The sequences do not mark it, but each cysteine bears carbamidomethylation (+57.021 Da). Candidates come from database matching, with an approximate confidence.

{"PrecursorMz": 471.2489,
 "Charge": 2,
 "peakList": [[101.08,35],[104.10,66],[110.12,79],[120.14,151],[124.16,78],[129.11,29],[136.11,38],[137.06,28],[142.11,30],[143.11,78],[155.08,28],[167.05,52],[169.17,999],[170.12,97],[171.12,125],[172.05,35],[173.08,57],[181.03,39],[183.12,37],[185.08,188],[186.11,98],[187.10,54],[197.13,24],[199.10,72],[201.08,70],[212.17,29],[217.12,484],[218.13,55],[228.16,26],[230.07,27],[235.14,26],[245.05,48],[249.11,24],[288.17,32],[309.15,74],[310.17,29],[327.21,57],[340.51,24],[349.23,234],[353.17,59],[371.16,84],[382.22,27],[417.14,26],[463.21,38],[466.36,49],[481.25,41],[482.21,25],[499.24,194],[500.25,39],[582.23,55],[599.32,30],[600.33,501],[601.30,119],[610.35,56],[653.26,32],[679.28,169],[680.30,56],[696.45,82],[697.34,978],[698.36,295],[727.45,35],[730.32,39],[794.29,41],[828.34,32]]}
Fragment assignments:
185.08  y_1 +R[Label:13C(6)15N(4)]
371.16  y_2 +W
499.24  y_3 +Q
600.33  y_4 +T
697.34  y_5 +P
349.23  y_5(2+)
828.34  y_6 +M
245.05  b_2 +LM
167.05  y_1-H2O
353.17  y_2-H2O
481.25  y_3-H2O
582.23  y_4-H2O
679.28  y_5-H2O
217.12  a_2
104.10  M immonium
500.25  y_3 iso1
601.30  y_4 iso1
698.36  y_5 iso1
Sequence: LMPTQWR[Label:13C(6)15N(4)] - 0.99
PTMs: a heavy SILAC label on R7; Precursor mass error: +0.4 ppm; Backbone bonds with an ion: 6 of 6; Protein match: Cell division cycle 5-like protein (CDC5L, Q99459); Location: 77-83

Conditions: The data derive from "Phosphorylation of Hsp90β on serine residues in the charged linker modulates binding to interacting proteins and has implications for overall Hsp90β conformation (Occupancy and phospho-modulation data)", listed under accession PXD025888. Sample: Homo sapiens. Data acquired on Orbitrap Fusion. Low-resolution MS/MS; allow 0.5 m/z on fragment masses.